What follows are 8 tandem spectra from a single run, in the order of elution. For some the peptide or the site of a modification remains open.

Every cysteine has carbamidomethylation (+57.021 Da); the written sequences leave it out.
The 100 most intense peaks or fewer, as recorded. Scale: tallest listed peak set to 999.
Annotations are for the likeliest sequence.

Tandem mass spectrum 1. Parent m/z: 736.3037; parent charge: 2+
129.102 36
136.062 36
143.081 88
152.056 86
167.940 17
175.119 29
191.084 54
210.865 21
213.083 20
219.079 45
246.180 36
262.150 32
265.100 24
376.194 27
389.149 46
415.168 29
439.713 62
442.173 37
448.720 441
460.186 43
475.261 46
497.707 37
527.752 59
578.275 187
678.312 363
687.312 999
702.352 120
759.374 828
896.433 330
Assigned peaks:
y1	175.119
a2	191.084
b2	219.079
y2	262.150
y3	376.194
b4-H2O	389.149
y9-H3PO4++	448.720
b5-H2O	460.186
y4	475.261
y9++	497.707
y11-H3PO4++	527.752
y12-H3PO4++	578.275
precursor-H3PO4++	687.312
y7-H3PO4	702.352
y8-H3PO4	759.374
y9-H3PO4	896.433
Interpretation: SMTSAHGSAS[Phospho]VNSR (55%); or SMTSAHGS[Phospho]ASVNSR (45%)

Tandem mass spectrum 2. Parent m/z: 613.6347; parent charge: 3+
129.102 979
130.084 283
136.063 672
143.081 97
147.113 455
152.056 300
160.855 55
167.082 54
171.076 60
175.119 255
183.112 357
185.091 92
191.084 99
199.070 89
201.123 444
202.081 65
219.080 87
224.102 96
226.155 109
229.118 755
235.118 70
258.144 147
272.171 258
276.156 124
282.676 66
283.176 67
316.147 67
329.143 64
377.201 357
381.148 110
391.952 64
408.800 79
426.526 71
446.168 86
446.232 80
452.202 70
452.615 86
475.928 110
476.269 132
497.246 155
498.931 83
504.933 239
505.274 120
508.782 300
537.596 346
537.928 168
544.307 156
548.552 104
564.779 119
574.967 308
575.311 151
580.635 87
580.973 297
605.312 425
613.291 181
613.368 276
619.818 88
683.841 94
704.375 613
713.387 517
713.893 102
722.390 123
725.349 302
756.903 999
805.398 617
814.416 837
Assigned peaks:
y1-H2O	129.102
y1-NH3	130.084
y1	147.113
internal SP-H2O	167.082
internal SP	185.091
a2	201.123
b2	229.118
y2-H2O	258.144
y2	276.156
b3	316.147
y3	377.201
y4	476.269
y9++	508.782
y14+++	537.596
y14+++ M+1	537.928
precursor-H3PO4+++	580.973
y5	605.312
y6	704.375
y13-H3PO4++	713.387
y13-H3PO4++ M+1	713.893
b7-H3PO4	725.349
y14-H3PO4++	756.903
y15-H3PO4++	814.416
Interpretation: LDSPSRS[Phospho]PSKVEVTEK (60%); or LDSPS[Phospho]RSPSKVEVTEK (20%); or LDS[Phospho]PSRSPSKVEVTEK (15%)

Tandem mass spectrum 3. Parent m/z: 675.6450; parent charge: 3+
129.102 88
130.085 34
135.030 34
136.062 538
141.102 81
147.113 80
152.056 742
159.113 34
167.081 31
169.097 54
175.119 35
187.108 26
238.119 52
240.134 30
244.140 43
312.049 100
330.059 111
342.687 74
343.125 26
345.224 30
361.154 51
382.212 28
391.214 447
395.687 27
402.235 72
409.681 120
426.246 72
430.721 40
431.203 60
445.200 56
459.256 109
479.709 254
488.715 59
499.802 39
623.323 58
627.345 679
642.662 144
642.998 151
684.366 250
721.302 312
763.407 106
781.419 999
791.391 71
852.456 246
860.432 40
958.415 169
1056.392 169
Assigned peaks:
y1-H2O	129.102
y1-NH3	130.085
internal PA-CO	141.102
y1	147.113
internal SV-CO	159.113
internal PA	169.097
internal SV	187.108
b2	244.140
y7++	342.687
b6-H3PO4++	361.154
y8-H2O++	382.212
y8++	391.214
y4	402.235
b7-H3PO4++	409.681
b4-H3PO4	426.246
b8-H3PO4++	445.200
y5	459.256
b9-H3PO4++	488.715
y7	684.366
b6-H3PO4	721.302
y8-H2O	763.407
y8	781.419
y9	852.456
b9-H2O	1056.392
Interpretation: RSS[Phospho]LQS[Phospho]PASVAPPQGPGTK (85%); or RS[Phospho]SLQS[Phospho]PASVAPPQGPGTK (15%)

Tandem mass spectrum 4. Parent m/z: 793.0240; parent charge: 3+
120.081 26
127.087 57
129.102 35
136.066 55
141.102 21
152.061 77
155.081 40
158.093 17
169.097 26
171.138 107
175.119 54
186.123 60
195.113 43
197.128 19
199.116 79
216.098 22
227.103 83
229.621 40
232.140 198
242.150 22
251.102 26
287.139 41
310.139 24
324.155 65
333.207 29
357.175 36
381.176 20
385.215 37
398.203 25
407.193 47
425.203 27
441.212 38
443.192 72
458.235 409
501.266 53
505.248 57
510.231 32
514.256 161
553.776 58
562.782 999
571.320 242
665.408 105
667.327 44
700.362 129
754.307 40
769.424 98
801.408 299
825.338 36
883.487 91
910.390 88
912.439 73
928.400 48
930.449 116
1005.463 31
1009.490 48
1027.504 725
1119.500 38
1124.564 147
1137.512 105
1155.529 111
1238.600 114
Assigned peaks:
internal GP-CO	127.087
internal GP	155.081
y1-NH3	158.093
y1	175.119
internal PP	195.113
internal AGS	216.098
internal PE	227.103
y4++	229.621
y2	232.140
b3	242.150
internal PPE	324.155
b4	357.175
internal GPPE	381.176
internal PPET	425.203
y4-NH3	441.212
y4	458.235
y9-H2O++	505.248
y9++	514.256
y10-H2O++	553.776
y10++	562.782
y5	571.320
internal PPETEL	667.327
y6	700.362
y7	801.408
y8-H2O	912.439
b11-H3PO4	928.400
y8	930.449
y9-H2O	1009.490
y9	1027.504
y10	1124.564
b14-H3PO4	1155.529
y12	1238.600
Interpretation: LGADGAGSTES[Phospho]LGGPPETELPEGR (55%); or LGADGAGS[Phospho]TESLGGPPETELPEGR (30%); or LGADGAGST[Phospho]ESLGGPPETELPEGR (15%)

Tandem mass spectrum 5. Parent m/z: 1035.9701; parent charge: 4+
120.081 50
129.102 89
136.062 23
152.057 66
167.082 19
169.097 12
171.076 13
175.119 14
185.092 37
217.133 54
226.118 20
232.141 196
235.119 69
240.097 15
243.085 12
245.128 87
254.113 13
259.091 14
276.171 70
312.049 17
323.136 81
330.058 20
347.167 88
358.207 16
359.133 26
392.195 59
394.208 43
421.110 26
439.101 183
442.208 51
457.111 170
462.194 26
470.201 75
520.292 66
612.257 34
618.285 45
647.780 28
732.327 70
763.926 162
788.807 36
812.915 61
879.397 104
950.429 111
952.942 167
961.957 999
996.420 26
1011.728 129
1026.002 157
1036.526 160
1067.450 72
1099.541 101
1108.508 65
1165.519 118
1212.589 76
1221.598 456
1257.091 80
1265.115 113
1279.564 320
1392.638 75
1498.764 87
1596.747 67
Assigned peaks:
imm(F)	120.081
internal SP-H2O	167.082
internal PA	169.097
y1	175.119
internal SP	185.092
internal FP-CO	217.133
y2	232.141
internal PH	235.119
b2	240.097
internal FP	245.128
internal FK	276.171
b3-H3PO4	323.136
y3	347.167
internal PFF	392.195
internal PPAQ	394.208
b3	421.110
y4	462.194
b4-H3PO4	470.201
internal PFFK	520.292
y6	618.285
y7	732.327
y8	879.397
y9	950.429
y19-H2O++	952.942
y19++	961.957
b8-H3PO4	996.420
y20++	1026.002
b9-H3PO4	1067.450
y21++	1099.541
y11	1108.508
y12	1165.519
y23-H2O++	1212.589
y23++	1221.598
y24++	1265.115
y13	1279.564
y14	1392.638
Interpretation: [Gln->pyro-Glu]-QQT[Phospho]FPHYEASSATTSPFFKPPAQHLNGSAAFNGVDDGR (95%)

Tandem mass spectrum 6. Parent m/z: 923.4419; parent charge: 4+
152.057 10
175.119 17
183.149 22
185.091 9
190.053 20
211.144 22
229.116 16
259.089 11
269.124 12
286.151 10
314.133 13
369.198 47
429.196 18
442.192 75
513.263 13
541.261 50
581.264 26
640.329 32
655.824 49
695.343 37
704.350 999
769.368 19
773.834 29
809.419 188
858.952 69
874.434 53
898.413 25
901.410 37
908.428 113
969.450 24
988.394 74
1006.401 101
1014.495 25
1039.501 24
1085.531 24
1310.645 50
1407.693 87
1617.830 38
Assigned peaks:
y1	175.119
internal PL-CO	183.149
internal PS	185.091
internal PL	211.144
internal VE	229.116
b2-NH3	269.124
b2	286.151
internal PSE	314.133
y3	369.198
internal VEEA	429.196
internal PSEQ	442.192
internal PSEQV	541.261
b5-H3PO4	581.264
internal PSEQVV	640.329
y12++	655.824
y13-H2O++	695.343
y13++	704.350
b13++	773.834
y15++	809.419
y16++	858.952
y8	901.410
b8-H3PO4	908.428
b8-H2O	988.394
b8	1006.401
y9	1014.495
y10	1085.531
y12	1310.645
y13	1407.693
y15	1617.830
Interpretation: ERPES[Phospho]PMVPSEQVVEEAVPLPPQALTTSQDGHR (90%)

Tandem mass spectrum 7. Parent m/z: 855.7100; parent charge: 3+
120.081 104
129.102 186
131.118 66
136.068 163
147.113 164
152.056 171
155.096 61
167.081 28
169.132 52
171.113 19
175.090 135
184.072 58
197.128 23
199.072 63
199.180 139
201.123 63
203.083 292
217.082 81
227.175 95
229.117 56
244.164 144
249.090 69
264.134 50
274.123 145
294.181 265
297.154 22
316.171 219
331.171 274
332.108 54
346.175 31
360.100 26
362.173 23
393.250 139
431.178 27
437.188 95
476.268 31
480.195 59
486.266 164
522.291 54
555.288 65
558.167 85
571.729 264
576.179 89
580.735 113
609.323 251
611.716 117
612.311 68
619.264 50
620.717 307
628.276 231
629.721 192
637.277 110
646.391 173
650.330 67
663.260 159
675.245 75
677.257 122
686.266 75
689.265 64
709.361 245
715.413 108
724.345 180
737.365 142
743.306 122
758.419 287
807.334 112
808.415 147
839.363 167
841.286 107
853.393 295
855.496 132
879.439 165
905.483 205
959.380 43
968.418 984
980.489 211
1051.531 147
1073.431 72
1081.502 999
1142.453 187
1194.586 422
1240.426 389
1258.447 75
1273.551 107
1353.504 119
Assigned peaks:
imm(F)	120.081
y1-H2O	129.102
y1	147.113
y3++	197.128
internal SE-H2O	199.072
internal LL-CO	199.180
internal SL	201.123
internal SE	217.082
internal LL	227.175
internal LD	229.117
y2	294.181
b3	331.171
internal DSE	332.108
y3	393.250
internal DSEV	431.178
b9-H3PO4++	480.195
y4	522.291
b12-H3PO4++	580.735
y5	609.323
b12-H2O++	620.717
b12++	629.721
b13-H3PO4++	637.277
b13-H2O++	677.257
b13++	686.266
y6	724.345
b7-H3PO4	743.306
b7	841.286
y7	853.393
b9-H3PO4	959.380
y8	968.418
b11-H3PO4	1073.431
y9	1081.502
y10	1194.586
b12-H2O	1240.426
b12	1258.447
b13-H3PO4	1273.551
b13-H2O	1353.504
Interpretation: SSRPS[Phospho]MDSEGGSLLLDEDSEVFK (85%); or SS[Phospho]RPSMDSEGGSLLLDEDSEVFK (5%)

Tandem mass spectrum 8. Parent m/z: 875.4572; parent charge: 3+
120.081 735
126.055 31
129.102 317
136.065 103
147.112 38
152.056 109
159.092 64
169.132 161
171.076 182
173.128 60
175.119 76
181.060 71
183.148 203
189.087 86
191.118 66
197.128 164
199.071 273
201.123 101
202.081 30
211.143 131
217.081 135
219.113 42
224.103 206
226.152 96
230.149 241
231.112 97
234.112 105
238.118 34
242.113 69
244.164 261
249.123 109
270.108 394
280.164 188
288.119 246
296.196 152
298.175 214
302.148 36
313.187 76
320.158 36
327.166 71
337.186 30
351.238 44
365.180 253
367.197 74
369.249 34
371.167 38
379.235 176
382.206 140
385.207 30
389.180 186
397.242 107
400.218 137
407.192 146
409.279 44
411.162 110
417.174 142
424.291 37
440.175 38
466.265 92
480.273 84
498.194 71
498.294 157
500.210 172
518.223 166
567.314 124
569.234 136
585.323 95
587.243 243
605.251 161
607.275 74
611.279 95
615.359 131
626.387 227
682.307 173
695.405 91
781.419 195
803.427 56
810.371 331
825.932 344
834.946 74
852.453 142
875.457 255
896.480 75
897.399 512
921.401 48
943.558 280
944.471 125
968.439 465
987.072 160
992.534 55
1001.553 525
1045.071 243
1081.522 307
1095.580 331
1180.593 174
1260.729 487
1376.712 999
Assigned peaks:
imm(F)	120.081
y1-H2O	129.102
y1	147.112
internal PV-CO	169.132
internal IS-CO	173.128
internal PI-CO	183.148
a2	189.087
internal AF-CO	191.118
internal PV	197.128
b2-H2O	199.071
internal IS	201.123
internal PI	211.143
b2	217.081
internal AF	219.113
y2-H2O	226.152
internal TK	230.149
internal FT-H2O	231.112
y2	244.164
internal FT	249.123
b3-H2O	270.108
internal SPI-H2O	280.164
b3	288.119
internal PVV	296.196
internal SPI	298.175
internal AFT-H2O	302.148
y3-H3PO4	313.187
internal AFT	320.158
internal SPIS	385.207
internal PISV	397.242
y4-H3PO4	400.218
internal SAFT	407.192
internal PVVL	409.279
y3	411.162
b4-H2O	417.174
internal KPVV	424.291
y4	498.194
b5-H2O	518.223
b6-H2O	605.251
y5	611.279
internal PISVTK	626.387
y6	682.307
y16++	803.427
y8	810.371
precursor+++	875.457
y18++	896.480
y9	897.399
y10	968.439
y20-H2O++	992.534
y20++	1001.553
y21++	1045.071
y11	1081.522
y22++	1095.580
y12	1180.593
y14	1376.712
Interpretation: ESAFTSPISVTKPVVLASGAALSS[Phospho]PK (98%)

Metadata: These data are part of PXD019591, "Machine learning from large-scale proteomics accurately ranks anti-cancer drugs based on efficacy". The sample comes from Homo sapiens. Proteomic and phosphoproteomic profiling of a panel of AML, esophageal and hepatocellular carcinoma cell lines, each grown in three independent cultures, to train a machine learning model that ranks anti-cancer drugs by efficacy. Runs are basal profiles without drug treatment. The sample: material: cancer cell line. The proteins underwent trypsin digestion. The instrument was Q Exactive Plus.